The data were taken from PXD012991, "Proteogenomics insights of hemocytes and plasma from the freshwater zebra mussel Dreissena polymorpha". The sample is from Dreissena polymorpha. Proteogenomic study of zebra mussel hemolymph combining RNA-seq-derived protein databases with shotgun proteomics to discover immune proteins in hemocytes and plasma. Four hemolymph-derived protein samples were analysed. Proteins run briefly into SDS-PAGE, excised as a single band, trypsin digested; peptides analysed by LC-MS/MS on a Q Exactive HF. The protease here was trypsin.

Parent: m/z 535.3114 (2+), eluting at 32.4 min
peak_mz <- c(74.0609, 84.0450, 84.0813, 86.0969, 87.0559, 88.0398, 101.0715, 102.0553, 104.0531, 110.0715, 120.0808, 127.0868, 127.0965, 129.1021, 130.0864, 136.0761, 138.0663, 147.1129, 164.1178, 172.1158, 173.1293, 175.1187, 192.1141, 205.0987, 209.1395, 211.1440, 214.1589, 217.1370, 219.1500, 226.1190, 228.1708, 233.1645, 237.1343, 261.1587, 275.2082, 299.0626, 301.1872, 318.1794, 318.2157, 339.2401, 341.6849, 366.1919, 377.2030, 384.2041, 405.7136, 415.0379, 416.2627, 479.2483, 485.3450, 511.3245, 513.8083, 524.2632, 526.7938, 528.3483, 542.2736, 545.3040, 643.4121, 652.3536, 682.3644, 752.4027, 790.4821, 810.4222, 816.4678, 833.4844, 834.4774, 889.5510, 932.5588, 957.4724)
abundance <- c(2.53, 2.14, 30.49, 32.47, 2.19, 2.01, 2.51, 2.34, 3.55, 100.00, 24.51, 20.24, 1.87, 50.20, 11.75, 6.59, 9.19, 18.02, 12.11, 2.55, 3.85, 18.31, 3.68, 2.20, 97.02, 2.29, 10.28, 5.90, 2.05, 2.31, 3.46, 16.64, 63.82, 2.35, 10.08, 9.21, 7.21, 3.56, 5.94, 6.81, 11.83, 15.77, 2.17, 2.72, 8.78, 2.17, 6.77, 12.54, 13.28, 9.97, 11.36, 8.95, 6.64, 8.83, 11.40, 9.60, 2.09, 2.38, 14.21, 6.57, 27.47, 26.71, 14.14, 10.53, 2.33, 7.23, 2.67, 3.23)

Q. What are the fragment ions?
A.
74.0609,imm T
84.0813,imm K-17
86.0969,imm L/I
110.0715,imm H
120.0808,imm F
129.1021,y1-18
130.0864,y1-17
147.1129,y1
205.0987,internal FG
209.1395,a2
211.1440,internal PL
237.1343,b2
301.1872,y2-17
318.2157,y2
366.1919,b3-18
384.2041,b3
511.3245,y4-17
524.2632,b5-18
526.7938,parent-17(2+)
528.3483,y4
542.2736,b5
752.4027,b7
816.4678,y7-17
833.4844,y7
932.5588,y8

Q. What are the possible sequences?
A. HVFGTPLK[+43.0058]K (confidence 90%)

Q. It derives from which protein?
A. Coronin (DPMN_178952, A0A9D4EDQ1), residues 12 to 20.

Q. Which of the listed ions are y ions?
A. y1, y2, y4, y7 and y8.